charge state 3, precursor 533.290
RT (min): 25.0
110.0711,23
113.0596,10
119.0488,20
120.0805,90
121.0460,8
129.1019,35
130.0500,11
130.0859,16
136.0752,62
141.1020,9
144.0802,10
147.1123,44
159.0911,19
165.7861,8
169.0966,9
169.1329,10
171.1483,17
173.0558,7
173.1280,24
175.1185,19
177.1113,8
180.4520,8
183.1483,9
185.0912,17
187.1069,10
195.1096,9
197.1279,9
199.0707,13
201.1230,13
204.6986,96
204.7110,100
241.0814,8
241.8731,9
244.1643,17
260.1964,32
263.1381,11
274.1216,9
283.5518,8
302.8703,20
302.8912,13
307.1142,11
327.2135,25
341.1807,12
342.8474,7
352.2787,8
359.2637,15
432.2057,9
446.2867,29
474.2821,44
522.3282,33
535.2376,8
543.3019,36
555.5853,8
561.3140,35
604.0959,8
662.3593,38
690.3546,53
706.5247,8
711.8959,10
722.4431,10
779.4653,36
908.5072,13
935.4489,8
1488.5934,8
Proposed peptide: RLGFSEEGSLYVLK [99%]
Mods: none; Elemental formula: C73H116N18O22; Explained intensity: 52%; Bond coverage: 10 of 13; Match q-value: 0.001; Taxon: Mus musculus; Neutral mass: 1596.848 Da; Order taken from the database: R1-G3, S9-L10
Marked peaks:
m/z 147.1123: y1
m/z 260.1964: y2
m/z 359.2637: y3
m/z 522.3282: y4
m/z 722.4431: y6
m/z 779.4653: y7
m/z 908.5072: y8
m/z 327.2135: b3
m/z 474.2821: b4
m/z 561.3140: b5
m/z 690.3546: b6
m/z 129.1019: y1-H2O
m/z 130.0859: y1-NH3
m/z 543.3019: b5-H2O
m/z 446.2867: a4
m/z 662.3593: a6
m/z 173.1280: SL-CO internal
m/z 201.1230: SL internal
m/z 263.1381: YV internal
m/z 120.0805: Imm-F
m/z 136.0752: Imm-Y

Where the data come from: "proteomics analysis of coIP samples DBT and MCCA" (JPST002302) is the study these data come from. In terms of species, the sample is from Mus musculus. Sample conditions: genotype: wild type; treatment: IgG control pull-down. Digestion of the proteins employed trypsin. Fragment spectra were generated by HCD and measured on Q Exactive.